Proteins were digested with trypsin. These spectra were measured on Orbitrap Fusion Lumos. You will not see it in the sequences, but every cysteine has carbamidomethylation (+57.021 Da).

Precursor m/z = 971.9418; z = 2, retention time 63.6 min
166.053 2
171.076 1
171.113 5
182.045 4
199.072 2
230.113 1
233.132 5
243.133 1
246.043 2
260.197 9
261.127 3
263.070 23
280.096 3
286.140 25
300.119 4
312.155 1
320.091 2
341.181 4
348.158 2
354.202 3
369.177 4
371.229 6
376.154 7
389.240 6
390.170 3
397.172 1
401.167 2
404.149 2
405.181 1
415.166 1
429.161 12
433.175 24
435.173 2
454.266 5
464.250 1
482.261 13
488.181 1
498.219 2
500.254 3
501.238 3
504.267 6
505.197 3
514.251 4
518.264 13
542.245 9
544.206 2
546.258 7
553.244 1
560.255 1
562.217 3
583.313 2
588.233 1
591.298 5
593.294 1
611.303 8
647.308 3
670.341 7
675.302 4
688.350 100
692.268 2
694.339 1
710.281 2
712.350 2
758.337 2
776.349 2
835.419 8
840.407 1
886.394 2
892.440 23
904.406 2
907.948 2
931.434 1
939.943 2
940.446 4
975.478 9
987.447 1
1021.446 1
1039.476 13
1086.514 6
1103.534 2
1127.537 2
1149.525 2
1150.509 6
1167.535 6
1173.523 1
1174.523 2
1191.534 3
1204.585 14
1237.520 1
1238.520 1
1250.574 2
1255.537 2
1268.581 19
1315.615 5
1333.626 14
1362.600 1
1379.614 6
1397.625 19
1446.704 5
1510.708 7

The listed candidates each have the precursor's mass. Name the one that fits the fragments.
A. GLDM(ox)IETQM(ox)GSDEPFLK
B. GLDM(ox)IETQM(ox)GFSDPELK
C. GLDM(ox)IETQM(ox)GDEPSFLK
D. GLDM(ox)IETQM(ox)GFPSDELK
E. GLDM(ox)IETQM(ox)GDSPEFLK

D
Matching b and y ions: 15 for A, 18 for B, 15 for C, 20 for D and 15 for E.

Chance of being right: 0.99
Annotated peaks:
ion	m/z
y2+	260.197
y3+	389.240
y4+	504.267
y5+	591.298
y6+	688.350
y7+	835.419
y8+	892.440
y9+	1039.476
y10+	1167.535
y11+	1268.581
y12+	1397.625
y13+	1510.708
b2+	171.113
b3+	286.140
b4+	433.175
b5+	546.258
b6+	675.302
b7+	776.349
b8+	904.406
b11+	1255.537
y3-H2O+	371.229
y6-H2O+	670.341
y9-CH4SO+	975.478
y10-CH4SO+	1103.534
y10-H2O+	1149.525
y10-NH3+	1150.509
y11-CH4SO+	1204.585
y11-H2O+	1250.574
y12-CH4SO+	1333.626
y12-H2O+	1379.614
y13-CH4SO+	1446.704
b4-CH4SO+	369.177
b4-H2O+	415.166
b5-CH4SO+	482.261
b6-CH4SO+	611.303
b7-CH4SO+	712.350
b7-H2O+	758.337
b8-CH4SO+	840.407
b8-H2O+	886.394
b9-CH4SO+	987.447
b11-CH4SO+	1191.534
b11-H2O+	1237.520
a4+	405.181
a5+	518.264
a6+	647.308
precursor-CH4SO++	939.943
int. TQ	230.113
int. M(ox)I-CO	233.132
int. IE	243.133
int. M(ox)I	261.127
int. DM(ox)	263.070
int. PSD	300.119
int. LDM(ox)	376.154
int. M(ox)IE	390.170
int. PSDE	429.161
int. DM(ox)IE	505.197
int. PSDEL	542.245
precursor-CH4SO++ M+1	940.446
b11-H2O+ M+1	1238.520